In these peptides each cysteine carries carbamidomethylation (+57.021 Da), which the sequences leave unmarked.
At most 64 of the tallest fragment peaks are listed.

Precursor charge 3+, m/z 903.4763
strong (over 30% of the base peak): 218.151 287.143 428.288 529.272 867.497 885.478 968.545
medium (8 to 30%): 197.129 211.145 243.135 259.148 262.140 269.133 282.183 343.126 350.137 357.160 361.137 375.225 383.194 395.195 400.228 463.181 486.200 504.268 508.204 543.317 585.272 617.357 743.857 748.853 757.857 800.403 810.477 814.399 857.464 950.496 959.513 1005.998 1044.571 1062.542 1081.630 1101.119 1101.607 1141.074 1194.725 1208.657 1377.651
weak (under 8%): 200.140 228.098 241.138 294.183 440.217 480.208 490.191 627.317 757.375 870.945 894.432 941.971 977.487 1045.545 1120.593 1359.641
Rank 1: GTSDFLGINHYATHLITGPGIDPIAK
ID confidence: secure
Mods: none
Chemical formula: C123H190N32O37
Monoisotopic mass: 2707.3970 Da
Precursor mass error: +3.7 ppm
Cleavages seen: 13 of 25
From protein: beta-glucosidase (692627, Q86D78)
Position in protein: 320-345
Protein's organism: Bombyx mori
Measured neutral mass: 2707.407 Da
Stretches of unproven order: G1-D4, G7-I8, N9-T13, P19-I21, P23-I24, A25-K26
Assignments: y2-H2O = 200.140 | internal PI = 211.145 | y2 = 218.151 | b3-H2O = 228.098 | internal PIA = 282.183 | b4-H2O = 343.126 | internal SDF = 350.137 | b4 = 361.137 | internal PGID = 383.194 | y4 = 428.288 | a5 = 480.208 | b5-H2O = 490.191 | b5 = 508.204 | y5 = 543.317 | b14-H2O²⁺ = 748.853 | b14²⁺ = 757.857 | y8 = 810.477 | b15²⁺ = 814.399 | y9 = 867.497 | b16²⁺ = 870.945 | y18²⁺ = 959.513 | y10 = 968.545 | y20²⁺ = 1044.571 | y11 = 1081.630 | y21²⁺ = 1101.119 | b22²⁺ = 1141.074 | y12 = 1194.725 | b13-H2O = 1359.641 | b13 = 1377.651

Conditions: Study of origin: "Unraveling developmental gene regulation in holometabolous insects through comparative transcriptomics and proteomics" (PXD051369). The sample was sourced from Bombyx mori. Sample conditions: material: whole animal; time: pupa, day 3 post-pupation; stage: pupa. Digest: trypsin. Recorded with HCD fragmentation (instrument: Orbitrap Exploris 480).